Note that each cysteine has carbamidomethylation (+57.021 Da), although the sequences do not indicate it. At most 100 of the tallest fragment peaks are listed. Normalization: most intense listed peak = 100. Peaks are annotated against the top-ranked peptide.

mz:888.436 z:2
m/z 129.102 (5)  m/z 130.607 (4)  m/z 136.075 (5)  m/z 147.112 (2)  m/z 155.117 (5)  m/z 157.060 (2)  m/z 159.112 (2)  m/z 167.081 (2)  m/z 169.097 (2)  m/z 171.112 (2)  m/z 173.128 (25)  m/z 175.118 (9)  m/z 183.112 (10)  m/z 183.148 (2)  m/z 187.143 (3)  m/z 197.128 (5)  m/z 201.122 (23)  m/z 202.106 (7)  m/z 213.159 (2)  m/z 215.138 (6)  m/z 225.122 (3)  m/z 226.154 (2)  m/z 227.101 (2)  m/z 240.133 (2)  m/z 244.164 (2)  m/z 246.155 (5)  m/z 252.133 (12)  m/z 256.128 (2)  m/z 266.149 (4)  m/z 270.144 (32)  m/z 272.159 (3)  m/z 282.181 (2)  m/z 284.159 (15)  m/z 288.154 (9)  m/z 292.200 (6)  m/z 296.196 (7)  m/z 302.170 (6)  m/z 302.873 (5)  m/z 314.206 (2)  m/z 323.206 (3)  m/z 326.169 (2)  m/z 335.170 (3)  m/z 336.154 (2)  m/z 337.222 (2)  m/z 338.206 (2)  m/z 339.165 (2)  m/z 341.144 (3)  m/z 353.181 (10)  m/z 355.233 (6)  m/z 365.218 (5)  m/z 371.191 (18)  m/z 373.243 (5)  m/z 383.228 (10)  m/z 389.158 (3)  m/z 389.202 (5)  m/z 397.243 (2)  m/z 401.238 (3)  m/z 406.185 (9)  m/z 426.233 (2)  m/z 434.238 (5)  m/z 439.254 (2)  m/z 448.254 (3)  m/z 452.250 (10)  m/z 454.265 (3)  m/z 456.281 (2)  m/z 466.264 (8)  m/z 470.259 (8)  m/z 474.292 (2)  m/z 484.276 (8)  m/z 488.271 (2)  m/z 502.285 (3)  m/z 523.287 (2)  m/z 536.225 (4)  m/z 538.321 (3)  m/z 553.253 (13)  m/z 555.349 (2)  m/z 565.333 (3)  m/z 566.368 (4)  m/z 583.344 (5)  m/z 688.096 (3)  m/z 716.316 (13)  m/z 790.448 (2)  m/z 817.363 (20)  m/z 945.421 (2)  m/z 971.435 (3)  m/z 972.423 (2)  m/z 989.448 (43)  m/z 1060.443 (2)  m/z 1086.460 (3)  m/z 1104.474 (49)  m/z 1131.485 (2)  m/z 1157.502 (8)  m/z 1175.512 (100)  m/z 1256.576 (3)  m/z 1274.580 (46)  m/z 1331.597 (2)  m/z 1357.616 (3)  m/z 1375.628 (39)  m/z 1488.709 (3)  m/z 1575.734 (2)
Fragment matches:
175.118,y1
246.155,y2
406.185,y3
553.253,y4
716.316,y5
1175.512,y10
1274.580,y11
1375.628,y12
1488.709,y13
1575.734,y14
201.122,b2
288.154,b3
401.238,b4
502.285,b5
389.158,y3-NH3
536.225,y4-NH3
1157.502,y10-H2O
1256.576,y11-H2O
1357.616,y12-H2O
183.112,b2-H2O
270.144,b3-H2O
383.228,b4-H2O
484.276,b5-H2O
583.344,b6-H2O
173.128,a2
373.243,a4
474.292,a5
171.112,int. AV
187.143,int. LT-CO
197.128,int. LT-H2O
215.138,int. LT
284.159,int. SLT-H2O
296.196,int. LTV-H2O
302.170,int. SLT
314.206,int. LTV
389.202,int. SSLT
136.075,Y immonium
Call: LSSLTVSDSAVYFCAR
Confidence in the match: 70%
Precursor neutral mass: 1774.857 Da

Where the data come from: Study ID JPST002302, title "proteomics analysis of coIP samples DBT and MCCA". Organism of origin: Mus musculus. Conditions of this sample: treatment: anti-DBT antibody pull-down. Proteins were cut into peptides with trypsin. MS instrument: Q Exactive | fragmentation: HCD.